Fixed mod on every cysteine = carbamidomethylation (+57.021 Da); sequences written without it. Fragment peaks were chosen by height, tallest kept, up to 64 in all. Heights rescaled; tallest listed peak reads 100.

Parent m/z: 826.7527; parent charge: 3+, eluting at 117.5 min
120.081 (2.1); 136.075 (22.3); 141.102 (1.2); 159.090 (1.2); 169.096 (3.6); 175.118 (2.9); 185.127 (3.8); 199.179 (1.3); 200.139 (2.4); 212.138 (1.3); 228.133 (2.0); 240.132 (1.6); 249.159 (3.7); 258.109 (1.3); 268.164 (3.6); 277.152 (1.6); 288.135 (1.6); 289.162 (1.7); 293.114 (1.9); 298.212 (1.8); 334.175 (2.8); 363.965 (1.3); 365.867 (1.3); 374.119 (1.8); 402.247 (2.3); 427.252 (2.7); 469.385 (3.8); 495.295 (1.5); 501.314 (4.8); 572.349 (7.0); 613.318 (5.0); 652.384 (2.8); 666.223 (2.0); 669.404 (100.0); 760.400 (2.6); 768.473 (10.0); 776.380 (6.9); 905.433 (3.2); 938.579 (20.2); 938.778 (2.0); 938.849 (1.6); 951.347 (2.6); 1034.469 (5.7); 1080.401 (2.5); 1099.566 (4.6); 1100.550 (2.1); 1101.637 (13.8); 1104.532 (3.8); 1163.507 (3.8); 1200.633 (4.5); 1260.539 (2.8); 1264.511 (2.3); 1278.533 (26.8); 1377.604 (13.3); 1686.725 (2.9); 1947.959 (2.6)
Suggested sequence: ALLEGEYEEEDVYIGVPAVINR
How sure: high, 99%
Calculated monoisotopic mass: 2477.2326 Da
Error: +1.5 ppm
Bonds covered: 18 of 21
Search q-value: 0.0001
Species: Staphylococcus aureus
Precursor neutral mass: 2477.236 Da
Peptide ends: one end was not made by the enzyme
Fragment assignments: immonium Y at 136.075, internal-PA-28 at 141.102, internal-PA at 169.096, y1 at 175.118, b2 at 185.127, internal-IN-28 at 200.139, internal-IN at 228.133, internal-YI-28 at 249.159, internal-VPA at 268.164, internal-YI at 277.152, y2 at 289.162, internal-EY at 293.114, b3 at 298.212, internal-YIG at 334.175, internal-EED at 374.119, y3 at 402.247, b4 at 427.252, internal-PAVIN at 495.295, y4 at 501.314, y5 at 572.349, b6 at 613.318, y6-17 at 652.384, y6 at 669.404, y7 at 768.473, b7 at 776.380, b8 at 905.433, y9 at 938.579, b9 at 1034.469, y10 at 1101.637, b10 at 1163.507, b11-18 at 1260.539, b11 at 1278.533, b12 at 1377.604

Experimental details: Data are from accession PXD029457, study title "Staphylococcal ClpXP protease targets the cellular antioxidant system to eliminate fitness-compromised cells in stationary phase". Origin (species): Staphylococcus aureus. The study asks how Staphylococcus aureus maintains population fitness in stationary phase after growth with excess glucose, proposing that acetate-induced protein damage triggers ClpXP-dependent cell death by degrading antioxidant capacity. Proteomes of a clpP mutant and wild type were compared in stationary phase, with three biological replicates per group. The enzyme used for digestion was trypsin. These spectra were measured on Orbitrap Fusion Lumos.